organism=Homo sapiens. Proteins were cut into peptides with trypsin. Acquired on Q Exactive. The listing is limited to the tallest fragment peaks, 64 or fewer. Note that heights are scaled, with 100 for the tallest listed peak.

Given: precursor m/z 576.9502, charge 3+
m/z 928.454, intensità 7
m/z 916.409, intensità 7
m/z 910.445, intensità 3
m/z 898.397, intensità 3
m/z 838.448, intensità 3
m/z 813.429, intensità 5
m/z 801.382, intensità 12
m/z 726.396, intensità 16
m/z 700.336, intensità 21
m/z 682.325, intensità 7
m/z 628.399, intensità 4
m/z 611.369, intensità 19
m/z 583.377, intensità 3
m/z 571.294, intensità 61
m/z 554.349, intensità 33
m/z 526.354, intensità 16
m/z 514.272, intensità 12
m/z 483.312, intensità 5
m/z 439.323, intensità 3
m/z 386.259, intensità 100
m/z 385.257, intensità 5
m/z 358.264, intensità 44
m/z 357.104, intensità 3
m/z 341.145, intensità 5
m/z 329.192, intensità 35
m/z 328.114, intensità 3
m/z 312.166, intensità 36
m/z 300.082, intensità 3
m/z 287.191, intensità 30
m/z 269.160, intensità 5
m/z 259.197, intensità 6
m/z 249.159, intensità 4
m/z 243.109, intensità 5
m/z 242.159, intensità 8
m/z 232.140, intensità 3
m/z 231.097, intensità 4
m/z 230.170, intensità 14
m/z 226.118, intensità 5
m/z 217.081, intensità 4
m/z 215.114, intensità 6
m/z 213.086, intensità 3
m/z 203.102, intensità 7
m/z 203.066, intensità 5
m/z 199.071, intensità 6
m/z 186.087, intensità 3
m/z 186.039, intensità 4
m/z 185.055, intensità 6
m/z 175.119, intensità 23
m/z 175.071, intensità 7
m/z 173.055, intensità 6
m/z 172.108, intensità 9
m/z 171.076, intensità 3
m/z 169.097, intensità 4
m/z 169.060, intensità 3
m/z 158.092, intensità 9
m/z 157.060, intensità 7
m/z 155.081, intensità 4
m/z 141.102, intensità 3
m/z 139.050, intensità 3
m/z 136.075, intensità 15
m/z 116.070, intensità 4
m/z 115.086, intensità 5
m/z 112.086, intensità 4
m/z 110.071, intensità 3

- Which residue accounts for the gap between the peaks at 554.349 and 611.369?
  The gap amounts to 57.020; the matching residue is glycine (G) at residue mass 57.021.

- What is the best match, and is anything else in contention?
  (tmt)-GVPAGN(deam)SDTEGGQPGR
Match confidence: 99%

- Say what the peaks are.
    175.119 y1+
  232.140 y2+
  329.192 y3+
  514.272 y5+
  571.294 y6+
  700.336 y7+
  801.382 y8+
  916.409 y9+
  287.191 b1+
  386.259 b2+
  483.312 b3+
  554.349 b4+
  611.369 b5+
  726.396 b6+
  813.429 b7+
  928.454 b8+
  158.092 y1-NH3+
  215.114 y2-NH3+
  312.166 y3-NH3+
  682.325 y7-H2O+
  898.397 y9-H2O+
  910.445 b8-H2O+
  259.197 a1+
  358.264 a2+
  526.354 a4+
  583.377 a5+
  141.102 int. PA-CO
  155.081 int. PG
  169.097 int. PA
  173.055 int. GN(deam)
  175.071 int. N(deam)S-CO
  185.055 int. N(deam)S-H2O
  186.087 int. GQ
  199.071 int. DT-H2O
  203.066 int. N(deam)S
  203.102 int. TE-CO
  213.086 int. TE-H2O
  217.081 int. DT
  226.118 int. QP
  231.097 int. TE
  243.109 int. GGQ
  341.145 int. PAGN(deam)
  112.086 R-NH3 immonium
  230.170 intact tag

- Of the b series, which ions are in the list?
  b1, b2, b3, b4, b5, b6, b7 and b8.

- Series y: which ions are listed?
  y1, y2, y3, y5, y6, y7, y8 and y9.

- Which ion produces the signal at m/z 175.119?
  Assignment for m/z 175.119: y1+, i.e. the last residue (R), charge 1+.